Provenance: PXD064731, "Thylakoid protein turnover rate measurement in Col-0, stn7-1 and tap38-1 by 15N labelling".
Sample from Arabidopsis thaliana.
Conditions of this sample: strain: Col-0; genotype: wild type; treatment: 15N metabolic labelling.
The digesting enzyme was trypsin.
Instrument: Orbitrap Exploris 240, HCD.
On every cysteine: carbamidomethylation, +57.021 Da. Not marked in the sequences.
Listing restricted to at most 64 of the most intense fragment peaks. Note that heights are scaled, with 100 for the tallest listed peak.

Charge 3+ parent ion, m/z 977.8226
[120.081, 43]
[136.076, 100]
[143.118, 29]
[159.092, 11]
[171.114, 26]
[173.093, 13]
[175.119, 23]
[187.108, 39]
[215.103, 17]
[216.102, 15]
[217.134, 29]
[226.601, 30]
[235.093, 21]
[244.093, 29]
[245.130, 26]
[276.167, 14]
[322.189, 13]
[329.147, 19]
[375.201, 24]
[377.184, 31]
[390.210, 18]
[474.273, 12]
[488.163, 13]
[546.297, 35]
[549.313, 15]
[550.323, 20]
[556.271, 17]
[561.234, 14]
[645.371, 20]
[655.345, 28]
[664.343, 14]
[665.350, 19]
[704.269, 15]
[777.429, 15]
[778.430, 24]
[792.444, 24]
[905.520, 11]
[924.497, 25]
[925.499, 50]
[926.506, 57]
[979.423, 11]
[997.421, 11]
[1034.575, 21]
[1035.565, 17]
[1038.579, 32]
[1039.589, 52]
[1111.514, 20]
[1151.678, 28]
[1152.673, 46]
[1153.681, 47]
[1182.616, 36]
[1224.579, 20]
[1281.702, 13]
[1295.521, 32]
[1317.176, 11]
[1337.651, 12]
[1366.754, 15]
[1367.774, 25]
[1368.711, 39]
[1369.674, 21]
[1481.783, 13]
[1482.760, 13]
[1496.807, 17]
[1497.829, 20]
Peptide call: AVAGEAGVPFFSCAASEFVELFVGVGASR
Conf.: good, 90%
Close rivals: none found
Chemical formula: C133H199N33O40S
Calculated mass: 2930.4273 Da
Precursor mass error: +6.4 ppm
Matched intensity: 19%
Backbone bonds with an ion: 10 of 28
Measured neutral mass: 2930.446 Da
Order not shown by the fragments: A1-V2, A3-G7, P9-V19, G24-V25, G26-S28
Fragment assignments:
175.119,y1
390.210,y4
546.297,y6
645.371,y7
792.444,y8
905.520,y9
1034.575,y10
171.114,b2
556.271,b7
655.345,b8
143.118,a2
120.081,immonium F